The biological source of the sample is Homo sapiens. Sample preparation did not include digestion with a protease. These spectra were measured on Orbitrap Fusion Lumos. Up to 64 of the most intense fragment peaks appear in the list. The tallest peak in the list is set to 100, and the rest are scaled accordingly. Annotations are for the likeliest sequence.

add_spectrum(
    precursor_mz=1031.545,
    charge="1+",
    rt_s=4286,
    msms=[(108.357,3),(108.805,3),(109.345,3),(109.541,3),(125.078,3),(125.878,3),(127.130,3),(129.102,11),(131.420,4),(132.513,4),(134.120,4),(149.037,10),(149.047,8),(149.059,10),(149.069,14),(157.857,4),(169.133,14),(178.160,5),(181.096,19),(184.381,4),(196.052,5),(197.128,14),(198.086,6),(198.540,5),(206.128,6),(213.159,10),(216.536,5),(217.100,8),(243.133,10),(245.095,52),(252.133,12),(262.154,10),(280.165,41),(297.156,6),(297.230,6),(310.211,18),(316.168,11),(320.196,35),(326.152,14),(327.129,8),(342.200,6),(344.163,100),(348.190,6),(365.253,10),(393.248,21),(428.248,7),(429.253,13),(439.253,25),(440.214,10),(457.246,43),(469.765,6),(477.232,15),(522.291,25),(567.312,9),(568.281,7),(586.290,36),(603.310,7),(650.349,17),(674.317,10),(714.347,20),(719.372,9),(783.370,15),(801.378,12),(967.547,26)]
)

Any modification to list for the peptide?
Yes, oxidation on M1.

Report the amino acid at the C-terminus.
L/I = leucine or isoleucine.

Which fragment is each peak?
245.10 -> b2, 344.16 -> b3, 457.25 -> b4, 586.29 -> b5, 714.35 -> b6, 801.38 -> b7, 213.16 -> y2-H2O, 428.25 -> y4-H2O, 181.10 -> b2-CH4SO, 280.17 -> b3-CH4SO, 393.25 -> b4-CH4SO, 522.29 -> b5-CH4SO, 568.28 -> b5-H2O, 650.35 -> b6-CH4SO, 783.37 -> b7-H2O, 217.10 -> a2, 316.17 -> a3, 429.25 -> a4, 967.55 -> p-CH4SO, 310.21 -> internal PVL, 342.20 -> internal VLE, 439.25 -> internal PVLE, 567.31 -> internal PVLEQ

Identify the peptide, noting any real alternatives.
M(+15.99)PVLEQSVL (prob. 99%)

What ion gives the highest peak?
m/z 344.163 represents b3, namely the first 3 residues (MPV), charge 1+.